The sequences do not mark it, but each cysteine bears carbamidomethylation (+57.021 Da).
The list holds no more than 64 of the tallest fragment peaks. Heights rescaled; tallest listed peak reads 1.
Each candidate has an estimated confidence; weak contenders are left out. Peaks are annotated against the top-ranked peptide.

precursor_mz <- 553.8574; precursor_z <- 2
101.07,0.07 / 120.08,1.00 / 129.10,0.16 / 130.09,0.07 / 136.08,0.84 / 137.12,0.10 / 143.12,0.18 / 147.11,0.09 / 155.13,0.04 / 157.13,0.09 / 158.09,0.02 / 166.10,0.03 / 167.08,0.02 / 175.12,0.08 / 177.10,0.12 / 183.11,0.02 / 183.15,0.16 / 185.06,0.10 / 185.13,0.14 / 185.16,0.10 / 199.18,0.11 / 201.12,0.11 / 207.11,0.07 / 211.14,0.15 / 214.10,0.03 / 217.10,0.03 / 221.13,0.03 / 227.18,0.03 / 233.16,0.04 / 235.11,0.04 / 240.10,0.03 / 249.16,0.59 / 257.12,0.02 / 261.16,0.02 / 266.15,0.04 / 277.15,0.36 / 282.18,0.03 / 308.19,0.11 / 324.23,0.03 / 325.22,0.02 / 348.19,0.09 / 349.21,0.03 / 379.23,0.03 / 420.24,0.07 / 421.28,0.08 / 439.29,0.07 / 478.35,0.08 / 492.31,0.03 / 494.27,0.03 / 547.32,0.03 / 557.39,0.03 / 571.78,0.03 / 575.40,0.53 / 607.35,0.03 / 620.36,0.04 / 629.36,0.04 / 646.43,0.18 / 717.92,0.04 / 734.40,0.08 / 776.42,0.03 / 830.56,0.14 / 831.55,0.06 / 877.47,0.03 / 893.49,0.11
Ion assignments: 155.13: y1 +K[Label:13C(6)15N(2)]; 478.35: y4 +PII; 575.40: y5 +P; 646.43: y6 +A; 830.56: y8 +AI; 277.15: b2 +YL; 348.19: b3 +A; 629.36: b6 +IAP; 137.12: y1-H2O; 249.16: a2; 266.15: int APP; 282.18: int IAP; 308.19: int PPI; 324.23: int PII; 379.23: int IAPP; 421.28: int PPII; 136.08: Imm-Y
Suggested sequence: YLAIAPPIIK[Label:13C(6)15N(2)] (99%)
Modified residues: a heavy SILAC label on K10 | Molecular formula: C49[13C]6H91N9[15N]2O12 | Theoretical neutral mass: 1105.6991 Da | Precursor error: +1.1 ppm | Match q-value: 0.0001 | Species: Homo sapiens | Observed mass: 1105.700 Da | Order not shown by the fragments: Y1-L2, P7-I9

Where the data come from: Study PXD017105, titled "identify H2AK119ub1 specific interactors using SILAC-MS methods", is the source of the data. Sample organism: Homo sapiens. The sample: strain: HEK293T; material: nuclear extract pull-down; extract: mononucleosome pull-down, in-gel digest; bait: H2AK119ub1 mononucleosome and unmodified H2A mononucleosome mixed. Digestion enzyme: trypsin. Setup: Q Exactive, HCD.